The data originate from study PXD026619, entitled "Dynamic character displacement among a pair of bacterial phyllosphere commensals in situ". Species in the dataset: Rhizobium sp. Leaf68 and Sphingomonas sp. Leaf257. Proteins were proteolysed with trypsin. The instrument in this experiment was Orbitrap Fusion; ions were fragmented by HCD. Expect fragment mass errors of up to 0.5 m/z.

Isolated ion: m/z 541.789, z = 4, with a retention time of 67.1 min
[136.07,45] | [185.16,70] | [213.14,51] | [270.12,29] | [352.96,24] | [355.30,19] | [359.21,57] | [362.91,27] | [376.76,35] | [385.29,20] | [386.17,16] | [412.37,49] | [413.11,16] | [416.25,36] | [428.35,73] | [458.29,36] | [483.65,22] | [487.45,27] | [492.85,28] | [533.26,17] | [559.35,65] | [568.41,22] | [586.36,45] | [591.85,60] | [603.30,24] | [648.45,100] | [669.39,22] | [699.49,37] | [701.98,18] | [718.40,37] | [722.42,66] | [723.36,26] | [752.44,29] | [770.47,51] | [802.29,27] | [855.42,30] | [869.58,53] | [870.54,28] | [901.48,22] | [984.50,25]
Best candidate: LRDLGNTVLVVEHDEDAIR
How sure: possible
Alternatives: LRDLGNTVIVVEHDEDAIR (possible)
Mass alone cannot separate the I and L versions.
Marked peaks for the leading candidate:
270.12 → b2 or y2-H2O
359.21 → y3
385.29 → b3
428.35 → y7++
492.85 → y8++
586.36 → y5-NH3
591.85 → y10++
603.30 → y5
648.45 → y11++
669.39 → b6
718.40 → y6
752.44 → b7-H2O
770.47 → b7
855.42 → y7
869.58 → b8
870.54 → b8 iso1
984.50 → y8